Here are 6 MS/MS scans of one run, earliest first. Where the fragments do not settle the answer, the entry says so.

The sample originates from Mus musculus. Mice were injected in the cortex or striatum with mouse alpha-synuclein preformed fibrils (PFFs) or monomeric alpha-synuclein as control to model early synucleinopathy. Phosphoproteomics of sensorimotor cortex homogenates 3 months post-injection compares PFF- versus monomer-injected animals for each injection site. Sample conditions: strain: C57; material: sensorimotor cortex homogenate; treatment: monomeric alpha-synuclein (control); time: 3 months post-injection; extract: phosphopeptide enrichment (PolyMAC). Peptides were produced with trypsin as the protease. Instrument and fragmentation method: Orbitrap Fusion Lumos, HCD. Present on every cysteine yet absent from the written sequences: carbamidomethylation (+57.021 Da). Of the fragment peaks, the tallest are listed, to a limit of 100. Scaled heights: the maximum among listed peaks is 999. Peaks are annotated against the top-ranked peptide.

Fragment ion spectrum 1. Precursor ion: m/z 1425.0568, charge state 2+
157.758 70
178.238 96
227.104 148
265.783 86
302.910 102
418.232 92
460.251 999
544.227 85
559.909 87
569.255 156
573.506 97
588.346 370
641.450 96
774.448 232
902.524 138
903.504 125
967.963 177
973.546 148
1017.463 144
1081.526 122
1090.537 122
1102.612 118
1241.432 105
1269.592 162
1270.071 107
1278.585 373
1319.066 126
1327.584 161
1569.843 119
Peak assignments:
y4 460.251
int(PDIQD) 569.255
y5 588.346
y7 774.448
y9 973.546
y11 1269.592
Candidate: GYSS[Phospho]PEPDIQDS[Phospho]SGS[Phospho]EAQSVKPSTR, 0.05; alternatively GYS[Phospho]S[Phospho]PEPDIQDS[Phospho]SGSEAQSVKPSTR, 0.05; alternatively GYS[Phospho]S[Phospho]PEPDIQDSSGS[Phospho]EAQSVKPSTR, 0.05; alternatively GYSS[Phospho]PEPDIQDS[Phospho]S[Phospho]GSEAQSVKPSTR, 0.05
Localization is not certain.

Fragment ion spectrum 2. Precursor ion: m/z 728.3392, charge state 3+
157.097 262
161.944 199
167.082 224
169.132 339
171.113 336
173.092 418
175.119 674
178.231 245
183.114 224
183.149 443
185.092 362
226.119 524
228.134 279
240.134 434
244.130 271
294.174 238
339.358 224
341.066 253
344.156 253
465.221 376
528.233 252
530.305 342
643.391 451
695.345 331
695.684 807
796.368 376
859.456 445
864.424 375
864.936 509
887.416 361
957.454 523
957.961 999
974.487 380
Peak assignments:
b2 171.113
y1 175.119
b3 228.134
y4 530.305
y5 643.391
p-H3PO4+++ 695.345
p-H3PO4+++ 13C 695.684
y7 859.456
y14-H3PO4++ 864.424
y8-NH3 957.454
y8 974.487
Candidate: GLGEHRDYLS[Phospho]DSELNQLR selected as M+1, 0.90
PTMs: phosphorylation on S10

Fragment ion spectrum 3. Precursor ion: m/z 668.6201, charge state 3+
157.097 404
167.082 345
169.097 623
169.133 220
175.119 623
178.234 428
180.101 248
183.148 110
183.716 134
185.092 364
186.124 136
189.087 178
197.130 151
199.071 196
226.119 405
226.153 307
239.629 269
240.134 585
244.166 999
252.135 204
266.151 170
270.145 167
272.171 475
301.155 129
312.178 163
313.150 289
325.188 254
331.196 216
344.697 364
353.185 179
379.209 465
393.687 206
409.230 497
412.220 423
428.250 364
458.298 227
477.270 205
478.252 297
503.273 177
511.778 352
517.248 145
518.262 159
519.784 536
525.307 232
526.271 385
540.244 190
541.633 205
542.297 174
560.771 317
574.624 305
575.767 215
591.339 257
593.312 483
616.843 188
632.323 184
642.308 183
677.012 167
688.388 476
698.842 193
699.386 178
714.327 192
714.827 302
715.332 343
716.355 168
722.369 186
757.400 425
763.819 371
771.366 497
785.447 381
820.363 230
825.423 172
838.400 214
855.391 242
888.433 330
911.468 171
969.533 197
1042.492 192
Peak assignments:
a2 157.097
b2-H2O 167.082
y1 175.119
b2 185.092
y4-H3PO4++ 239.629
y2 312.178
b3 313.150
int(PQV) 325.188
y6-H3PO4++ 344.697
y6++ 393.687
y3 409.230
b4 412.220
y4-H3PO4 478.252
b5 525.307
y5-H3PO4 591.339
y6-H3PO4 688.388
y7-H3PO4 855.391
Candidate: SPQVLYS[Phospho]PVS[Phospho]PLS[Phospho]PHR, 0.75; alternatively SPQVLY[Phospho]SPVS[Phospho]PLS[Phospho]PHR, 0.20
Localization is not certain.

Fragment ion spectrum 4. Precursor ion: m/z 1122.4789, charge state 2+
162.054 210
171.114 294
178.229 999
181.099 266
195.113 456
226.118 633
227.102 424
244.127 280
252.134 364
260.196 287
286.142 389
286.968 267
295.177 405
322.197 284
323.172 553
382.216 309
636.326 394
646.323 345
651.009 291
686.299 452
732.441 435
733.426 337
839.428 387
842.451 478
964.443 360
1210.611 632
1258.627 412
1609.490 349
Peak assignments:
b2 171.114
y2 260.196
b3 286.142
y6 732.441
Candidate: AVDSGYDTENYES[Phospho]PEFVLK selected as M+1, 0.30; alternatively AVDSGYDTENY[Phospho]ESPEFVLK selected as M+1, 0.05
Localization is not certain.

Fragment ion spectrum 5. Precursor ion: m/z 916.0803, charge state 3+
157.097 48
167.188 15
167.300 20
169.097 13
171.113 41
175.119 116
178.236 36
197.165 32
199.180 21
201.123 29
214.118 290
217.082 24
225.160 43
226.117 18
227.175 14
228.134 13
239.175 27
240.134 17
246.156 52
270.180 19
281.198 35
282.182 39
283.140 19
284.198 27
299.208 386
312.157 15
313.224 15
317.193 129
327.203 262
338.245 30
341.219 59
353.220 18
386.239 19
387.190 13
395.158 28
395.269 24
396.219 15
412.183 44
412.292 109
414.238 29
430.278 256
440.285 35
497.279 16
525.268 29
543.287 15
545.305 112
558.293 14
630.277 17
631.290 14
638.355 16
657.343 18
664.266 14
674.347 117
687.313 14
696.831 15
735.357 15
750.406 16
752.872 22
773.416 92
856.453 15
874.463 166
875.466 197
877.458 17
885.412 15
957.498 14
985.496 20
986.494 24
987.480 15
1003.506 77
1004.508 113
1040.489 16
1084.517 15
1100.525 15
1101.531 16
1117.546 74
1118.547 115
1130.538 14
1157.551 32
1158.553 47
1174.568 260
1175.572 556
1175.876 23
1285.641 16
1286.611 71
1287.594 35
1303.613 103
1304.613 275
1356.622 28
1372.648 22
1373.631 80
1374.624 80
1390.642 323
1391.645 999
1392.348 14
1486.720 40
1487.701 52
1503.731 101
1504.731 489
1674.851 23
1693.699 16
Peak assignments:
b2 157.097
y1 175.119
b3 214.118
y2 246.156
b4-H2O 283.140
y3 317.193
y8-H2O 856.453
y8 874.463
y8 13C 875.466
y9-H2O 985.496
y9-H2O 13C 986.494
y9 1003.506
y9 13C 1004.508
y10-NH3 1100.525
y10-NH3 13C 1101.531
y10 1117.546
y10 13C 1118.547
y21-H3PO4++ 1130.538
y11-NH3 1157.551
y11-NH3 13C 1158.553
y11 1174.568
y11 13C 1175.572
y13-NH3 1356.622
y13 1373.631
y13 13C 1374.624
Candidate: GVGSSM[Oxidation]AQLLT[Phospho]CAAQGNEHYTGVAAR selected as M+1, 0.70; alternatively GVGSS[Phospho]M[Oxidation]AQLLTCAAQGNEHYTGVAAR selected as M+1, 0.10; alternatively GVGS[Phospho]SM[Oxidation]AQLLTCAAQGNEHYTGVAAR selected as M+1, 0.05
Localization is not certain.

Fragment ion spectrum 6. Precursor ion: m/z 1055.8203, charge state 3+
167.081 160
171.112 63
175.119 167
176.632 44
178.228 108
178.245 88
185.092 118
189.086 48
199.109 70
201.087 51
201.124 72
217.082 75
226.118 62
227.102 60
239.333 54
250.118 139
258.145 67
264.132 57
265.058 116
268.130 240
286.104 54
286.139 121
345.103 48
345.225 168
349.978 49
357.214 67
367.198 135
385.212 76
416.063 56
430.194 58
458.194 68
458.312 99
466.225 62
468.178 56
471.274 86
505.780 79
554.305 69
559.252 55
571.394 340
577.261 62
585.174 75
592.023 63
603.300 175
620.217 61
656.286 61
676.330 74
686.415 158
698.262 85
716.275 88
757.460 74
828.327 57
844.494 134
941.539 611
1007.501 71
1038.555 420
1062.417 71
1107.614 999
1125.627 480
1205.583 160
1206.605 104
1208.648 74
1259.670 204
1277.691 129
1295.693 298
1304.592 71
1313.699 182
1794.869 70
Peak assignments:
int(PS-H2O) 167.081
int(LG) 171.112
y1 175.119
int(PS) 185.092
a2 189.086
int(PT) 199.109
int(TV) 201.124
b2 217.082
int(EP) 227.102
int(PS[Phospho]) 265.058
int(GVE-H2O) 268.130
b3-H2O 286.104
int(GVE) 286.139
y3 345.225
int(SNDI) 430.194
y4 458.312
y9++ 471.274
y10-H3PO4++ 505.780
y11-H3PO4++ 554.305
y5 571.394
y11++ 603.300
b6 620.217
y6 686.415
b7-NH3 716.275
y7 757.460
y8 844.494
y9 941.539
y11-H3PO4 1107.614
y11 1205.583
y12-H3PO4 1208.648
y13-H3PO4 1295.693
Candidate: DTSSNDINGGVEPTPSTVSTPS[Phospho]PSADLLGLR selected as M+1, 0.70; alternatively DTSSNDIN[Deamidated]GGVEPT[Phospho]PSTVSTPSPSADLLGLR, 0.20